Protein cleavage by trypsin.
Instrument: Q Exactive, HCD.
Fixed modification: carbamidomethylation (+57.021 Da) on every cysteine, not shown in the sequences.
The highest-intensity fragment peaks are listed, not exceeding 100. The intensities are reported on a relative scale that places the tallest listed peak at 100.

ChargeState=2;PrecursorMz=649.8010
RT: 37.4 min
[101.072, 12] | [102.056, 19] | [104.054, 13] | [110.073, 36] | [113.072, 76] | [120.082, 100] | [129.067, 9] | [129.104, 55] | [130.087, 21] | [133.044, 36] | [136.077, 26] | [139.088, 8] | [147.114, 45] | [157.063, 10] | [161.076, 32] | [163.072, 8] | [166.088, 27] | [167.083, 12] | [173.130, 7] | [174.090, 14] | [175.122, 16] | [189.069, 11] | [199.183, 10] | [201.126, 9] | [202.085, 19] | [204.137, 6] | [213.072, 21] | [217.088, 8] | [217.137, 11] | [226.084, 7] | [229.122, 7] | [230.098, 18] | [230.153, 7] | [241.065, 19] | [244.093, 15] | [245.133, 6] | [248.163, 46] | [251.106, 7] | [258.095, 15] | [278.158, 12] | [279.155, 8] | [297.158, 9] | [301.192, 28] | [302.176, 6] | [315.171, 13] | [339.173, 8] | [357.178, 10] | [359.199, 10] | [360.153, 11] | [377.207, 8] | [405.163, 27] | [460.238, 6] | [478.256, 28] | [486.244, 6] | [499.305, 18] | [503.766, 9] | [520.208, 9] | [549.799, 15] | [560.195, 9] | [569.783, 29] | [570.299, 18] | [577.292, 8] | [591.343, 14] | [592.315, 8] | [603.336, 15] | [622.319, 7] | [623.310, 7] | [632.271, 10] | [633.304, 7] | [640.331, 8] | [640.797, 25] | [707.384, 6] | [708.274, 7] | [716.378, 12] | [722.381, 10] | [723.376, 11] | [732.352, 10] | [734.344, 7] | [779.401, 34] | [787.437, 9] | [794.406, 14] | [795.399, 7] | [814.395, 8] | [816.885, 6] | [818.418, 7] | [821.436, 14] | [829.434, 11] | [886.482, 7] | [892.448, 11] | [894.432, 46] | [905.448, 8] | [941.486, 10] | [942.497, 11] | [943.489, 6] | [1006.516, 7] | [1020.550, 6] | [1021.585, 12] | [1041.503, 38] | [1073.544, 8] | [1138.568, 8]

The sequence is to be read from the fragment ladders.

In neutral form, the 2+ precursor at m/z 649.8010 has a mass of 1297.587 Da.

Beginning at water plus a proton (19.018), read the y ions from the C-terminus:
y1 147.114: +128.096 = K
y2 248.163: +101.049 = T
y3 377.207: +129.044 = E
y4 478.256: +101.049 = T
y5 591.343: +113.087 = L/I
y6 722.381: +131.038 = M
y7 779.401: +57.020 = G
y8 894.432: +115.031 = D
y9 1041.503: +147.071 = F
From the end of the y ladder to the whole peptide (MH+): 257.09 = possibly C(+57.02) + P, or E + Q (order not shown)

b ladder, read from the N-terminal end, beginning with a proton (1.007):
b2 258.095: +257.088 = possibly C(+57.02) + P, or E + Q (order not shown)
b3 405.163: +147.068 = F

Putting the steps together: [257.088 Da]FDGMLTETK. This is not a full sequence. Mass does not tell L from I, so L stands for either.

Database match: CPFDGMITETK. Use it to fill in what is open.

257.088 = C[Carbamidomethyl]P (calculated 257.083)
Total: 1297.568 Da calculated, 1297.587 Da from the precursor.

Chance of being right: 99%
Identified fragments:
- y1+, 147.114
- y2+, 248.163
- y3+, 377.207
- y4+, 478.256
- y5+, 591.343
- y6+, 722.381
- y7+, 779.401
- y8+, 894.432
- y9+, 1041.503
- y10++, 569.783
- b2+, 258.095
- b3+, 405.163
- y1-H2O+, 129.104
- y1-NH3+, 130.087
- y2-H2O+, 230.153
- y3-H2O+, 359.199
- a1+, 133.044
- a2+, 230.098
- prec-H2O++, 640.797
- E immonium, 102.056
- M immonium, 104.054
- F immonium, 120.082